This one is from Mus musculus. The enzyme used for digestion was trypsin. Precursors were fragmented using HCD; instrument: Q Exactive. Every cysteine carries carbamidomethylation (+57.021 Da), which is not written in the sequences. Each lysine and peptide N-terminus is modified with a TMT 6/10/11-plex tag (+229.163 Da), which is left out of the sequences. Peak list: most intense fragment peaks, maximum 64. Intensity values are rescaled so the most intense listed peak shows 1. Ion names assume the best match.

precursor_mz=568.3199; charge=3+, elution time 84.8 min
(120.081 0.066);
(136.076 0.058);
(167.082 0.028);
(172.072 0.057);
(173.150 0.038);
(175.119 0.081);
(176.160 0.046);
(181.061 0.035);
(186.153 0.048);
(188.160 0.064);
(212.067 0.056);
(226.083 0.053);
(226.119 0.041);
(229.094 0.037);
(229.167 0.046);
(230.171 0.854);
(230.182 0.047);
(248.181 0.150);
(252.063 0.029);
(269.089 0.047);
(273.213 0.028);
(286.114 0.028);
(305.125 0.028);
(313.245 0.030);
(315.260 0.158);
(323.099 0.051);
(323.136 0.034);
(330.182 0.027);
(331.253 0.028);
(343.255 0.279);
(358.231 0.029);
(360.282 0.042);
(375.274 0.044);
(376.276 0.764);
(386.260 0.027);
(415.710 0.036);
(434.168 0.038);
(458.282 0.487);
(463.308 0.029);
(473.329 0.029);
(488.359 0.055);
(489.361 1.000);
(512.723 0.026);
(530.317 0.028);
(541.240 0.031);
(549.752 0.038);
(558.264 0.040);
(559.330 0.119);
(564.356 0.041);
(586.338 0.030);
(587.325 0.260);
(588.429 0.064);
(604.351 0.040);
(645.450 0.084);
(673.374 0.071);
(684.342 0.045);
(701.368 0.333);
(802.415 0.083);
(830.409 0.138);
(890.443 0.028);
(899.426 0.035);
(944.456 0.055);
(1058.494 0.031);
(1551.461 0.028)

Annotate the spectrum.
y1 +K at 376.276 | y2 +L at 489.361 | y3 +V at 588.429 | y4 +G at 645.450 | b1 +I at 343.255 | b2 +D at 458.282 | b3 +E at 587.325 | b4 +N at 701.368 | b5 +E at 830.409 | b6 +N at 944.456 | b7 +N at 1058.494 | b4-NH3 at 684.342 | a1 at 315.260 | a3 at 559.330 | a4 at 673.374 | a5 at 802.415 | NG internal at 172.072 | NN internal at 229.094 | NNG internal at 286.114 | whole tag at 230.171

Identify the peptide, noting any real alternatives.
#1 IDENENNGVLK, 0.99

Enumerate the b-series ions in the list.
b1, b2, b3, b4, b5, b6 and b7.

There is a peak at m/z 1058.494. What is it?
m/z: 1058.494 | Ion: b7 | Description: the first 7 residues (IDENENN), charge 1+